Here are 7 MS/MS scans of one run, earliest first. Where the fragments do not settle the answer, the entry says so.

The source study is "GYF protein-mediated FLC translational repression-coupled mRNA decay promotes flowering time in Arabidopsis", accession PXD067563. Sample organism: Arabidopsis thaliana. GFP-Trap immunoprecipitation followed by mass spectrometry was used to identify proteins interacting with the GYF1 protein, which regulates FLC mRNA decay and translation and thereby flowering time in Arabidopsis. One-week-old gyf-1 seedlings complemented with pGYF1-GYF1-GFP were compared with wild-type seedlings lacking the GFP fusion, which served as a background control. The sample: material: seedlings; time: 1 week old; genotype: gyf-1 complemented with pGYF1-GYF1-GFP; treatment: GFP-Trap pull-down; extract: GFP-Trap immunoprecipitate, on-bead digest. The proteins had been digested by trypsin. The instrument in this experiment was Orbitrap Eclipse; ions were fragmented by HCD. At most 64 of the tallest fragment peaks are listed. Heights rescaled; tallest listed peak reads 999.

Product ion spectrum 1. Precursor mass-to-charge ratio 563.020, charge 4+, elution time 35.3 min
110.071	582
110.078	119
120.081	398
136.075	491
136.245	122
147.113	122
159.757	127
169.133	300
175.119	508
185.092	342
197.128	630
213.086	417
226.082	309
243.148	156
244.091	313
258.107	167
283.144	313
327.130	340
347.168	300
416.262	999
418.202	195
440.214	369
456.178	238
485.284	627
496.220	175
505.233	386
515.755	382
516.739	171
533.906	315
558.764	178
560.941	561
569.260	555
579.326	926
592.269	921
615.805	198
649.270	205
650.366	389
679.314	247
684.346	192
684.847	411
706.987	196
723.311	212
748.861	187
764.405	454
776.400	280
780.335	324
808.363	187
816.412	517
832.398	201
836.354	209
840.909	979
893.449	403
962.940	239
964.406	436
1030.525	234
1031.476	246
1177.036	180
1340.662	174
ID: (+26)-IGENEPSEHSIHENAYGLAR, 85%
Fragment annotation:
ion	m/z
y4	416.26
y15++	840.91
y5	579.33
b2	197.13
imm(H)	110.07
y15+++	560.94
b5	569.26
y1	175.12
imm(Y)	136.08
y7	764.41
y8	893.45
y6	650.37
y9++	515.76
b4	440.21
internal PS	185.09
b14+++	533.91
internal EN	244.09
internal EN-H2O	226.08
a2	169.13
y15-NH3++	832.40
y12++	684.35
y13++	748.86
prec-NH3++++	558.76

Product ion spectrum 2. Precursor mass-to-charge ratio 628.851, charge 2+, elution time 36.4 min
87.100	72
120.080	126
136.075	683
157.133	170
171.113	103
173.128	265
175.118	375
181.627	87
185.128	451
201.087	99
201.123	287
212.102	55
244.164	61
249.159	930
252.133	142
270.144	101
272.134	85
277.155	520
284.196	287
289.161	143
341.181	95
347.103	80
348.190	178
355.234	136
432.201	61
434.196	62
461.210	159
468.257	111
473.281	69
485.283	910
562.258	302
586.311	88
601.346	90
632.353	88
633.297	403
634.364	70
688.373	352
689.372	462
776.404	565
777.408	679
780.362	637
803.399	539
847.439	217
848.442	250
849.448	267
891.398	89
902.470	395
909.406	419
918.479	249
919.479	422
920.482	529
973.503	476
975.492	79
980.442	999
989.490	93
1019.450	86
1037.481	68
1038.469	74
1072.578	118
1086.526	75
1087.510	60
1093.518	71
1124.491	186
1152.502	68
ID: ALVAVDSGAAINR, 99%
Fragment annotation:
ion	m/z
y8	803.40
y10	973.50
b2	185.13
y9	902.47
y1	175.12
y7	688.37
b3	284.20
a2	157.13
y2	289.16
b4	355.23
y11	1072.58
y6	601.35
y2-NH3	272.13
y4	473.28

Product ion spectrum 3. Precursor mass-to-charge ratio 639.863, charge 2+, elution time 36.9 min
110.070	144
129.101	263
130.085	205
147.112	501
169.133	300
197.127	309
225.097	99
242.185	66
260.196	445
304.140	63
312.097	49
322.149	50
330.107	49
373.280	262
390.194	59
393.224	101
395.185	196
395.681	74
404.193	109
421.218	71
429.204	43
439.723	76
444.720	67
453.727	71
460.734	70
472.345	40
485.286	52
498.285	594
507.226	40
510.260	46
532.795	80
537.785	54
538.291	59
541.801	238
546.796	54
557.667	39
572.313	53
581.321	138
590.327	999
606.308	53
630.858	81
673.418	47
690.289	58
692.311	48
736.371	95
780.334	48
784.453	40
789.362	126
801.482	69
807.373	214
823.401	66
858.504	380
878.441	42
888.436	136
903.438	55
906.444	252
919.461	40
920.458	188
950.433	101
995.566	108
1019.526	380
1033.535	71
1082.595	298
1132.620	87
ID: VPSHGQNSVLLK, 99%
Fragment annotation:
ion	m/z
y11++	590.33
y9++	498.29
y1	147.11
y2	260.20
y8	858.50
b10	1019.53
b2	197.13
a2	169.13
y10	1082.60
y1-H2O	129.10
y3	373.28
b9	906.44
y10++	541.80
b8	807.37
y1-NH3	130.09
b8-H2O++	395.19
imm(H)	110.07
y11-H2O++	581.32
b9-H2O	888.44
b8-H2O	789.36
b8++	404.19
y9	995.57
a4	393.22
internal SH	225.10
b11	1132.62
prec-H2O++	630.86
y10-H2O++	532.80
b8-NH3++	395.68
b4	421.22
b9++	453.73
y7	801.48
b9-H2O++	444.72
y2-H2O	242.19
internal PSH-H2O	304.14
internal PSH	322.15
y6	673.42
b10++	510.26
a9	878.44
y4	472.35
y7-NH3	784.45

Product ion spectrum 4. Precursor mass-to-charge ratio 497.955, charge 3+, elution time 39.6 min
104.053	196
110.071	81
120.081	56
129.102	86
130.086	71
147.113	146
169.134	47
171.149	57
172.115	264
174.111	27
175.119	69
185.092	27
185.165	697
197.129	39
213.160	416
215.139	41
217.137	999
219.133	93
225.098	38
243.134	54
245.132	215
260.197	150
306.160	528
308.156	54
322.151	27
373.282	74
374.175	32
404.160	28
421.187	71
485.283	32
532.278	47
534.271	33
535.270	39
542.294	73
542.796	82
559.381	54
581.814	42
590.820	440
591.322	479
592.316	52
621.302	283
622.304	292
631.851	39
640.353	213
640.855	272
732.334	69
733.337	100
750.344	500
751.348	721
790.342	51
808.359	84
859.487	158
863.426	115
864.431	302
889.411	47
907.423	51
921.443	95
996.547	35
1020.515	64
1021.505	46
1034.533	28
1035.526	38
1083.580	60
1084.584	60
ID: LVVPSHGQN(deam)SVLLK, 90%; else LVVPSHGQ(deam)NSVLLK, 10%
Positional isomers that this scan does not fully resolve.
Fragment annotation for the leading candidate:
ion	m/z
a2	185.17
y11++ isotope	591.32
y11++	590.82
b2	213.16
y12++ isotope	640.86
y12++	640.35
y8	859.49
y2	260.20
y1	147.11
y1-H2O	129.10
y10++ isotope	542.80
imm(H)	110.07
y3	373.28
y10++	542.29
y1-NH3	130.09
b10	1020.52
y10 isotope	1084.58
y10	1083.58
y5	559.38
y11-H2O++	581.81
y9	996.55
internal PSH	322.15

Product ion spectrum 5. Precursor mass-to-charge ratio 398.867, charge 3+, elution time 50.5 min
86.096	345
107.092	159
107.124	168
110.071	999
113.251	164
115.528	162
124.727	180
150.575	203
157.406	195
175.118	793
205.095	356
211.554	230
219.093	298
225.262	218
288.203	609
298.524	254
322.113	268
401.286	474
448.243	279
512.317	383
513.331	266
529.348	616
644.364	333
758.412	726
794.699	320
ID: PSDHNDQLLR, 99%
Fragment annotation:
ion	m/z
imm(H)	110.07
y1	175.12
y6	758.41
y4	529.35
y2	288.20
y3	401.29
y4-NH3	512.32
imm(L/I)	86.10
y5	644.36
b4++	219.09
y7++	448.24

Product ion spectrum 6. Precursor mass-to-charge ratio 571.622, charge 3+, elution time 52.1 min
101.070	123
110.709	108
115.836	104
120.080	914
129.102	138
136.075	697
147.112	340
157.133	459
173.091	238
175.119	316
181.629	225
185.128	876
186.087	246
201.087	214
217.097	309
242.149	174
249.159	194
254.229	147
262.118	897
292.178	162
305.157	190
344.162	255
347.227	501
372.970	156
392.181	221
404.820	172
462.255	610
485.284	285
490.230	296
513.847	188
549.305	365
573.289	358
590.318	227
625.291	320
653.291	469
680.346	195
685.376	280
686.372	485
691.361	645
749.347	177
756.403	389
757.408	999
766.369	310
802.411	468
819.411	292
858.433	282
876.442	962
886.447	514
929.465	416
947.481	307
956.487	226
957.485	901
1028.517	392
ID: FNVEYIAGGATQN(deam)SIK, 99%
Fragment annotation:
ion	m/z
y9	876.44
imm(F)	120.08
b2	262.12
internal IA	185.13
imm(Y)	136.08
y6	691.36
y4	462.26
y3	347.23
b5	653.29
internal IA-CO	157.13
y10-H2O	929.47
y5-NH3	573.29
y1	147.11
b6	766.37
y10	947.48
b4	490.23
y8	819.41
y9-H2O	858.43
b3-NH3	344.16
internal AGG	186.09
internal AT	173.09
y5	590.32
internal VEY	392.18
b6-NH3	749.35
internal IAG	242.15
y1-H2O	129.10
imm(Q)	101.07

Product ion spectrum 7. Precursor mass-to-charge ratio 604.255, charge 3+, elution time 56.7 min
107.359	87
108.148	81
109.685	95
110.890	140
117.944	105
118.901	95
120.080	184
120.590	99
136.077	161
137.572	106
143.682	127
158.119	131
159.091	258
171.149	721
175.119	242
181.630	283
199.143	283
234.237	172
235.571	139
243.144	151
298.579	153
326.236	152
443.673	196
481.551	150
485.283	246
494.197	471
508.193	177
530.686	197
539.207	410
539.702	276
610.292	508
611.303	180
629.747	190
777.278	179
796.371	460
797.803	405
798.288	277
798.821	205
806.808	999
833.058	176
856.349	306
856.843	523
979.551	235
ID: VVAWYDNEWGYSQR with a calcium ion in place of two protons (+37.947 Da) (unlocalised), 40%
Fragment annotation:
ion	m/z
y12++	806.81
a2	171.15
y13++ isotope	856.84
y5	610.29
y6	796.37
y8++	539.21
y12-H2O++	797.80
y13++	856.35
b2	199.14
y12-NH3++	798.29
imm(W)	159.09
y1	175.12
imm(Y)	136.08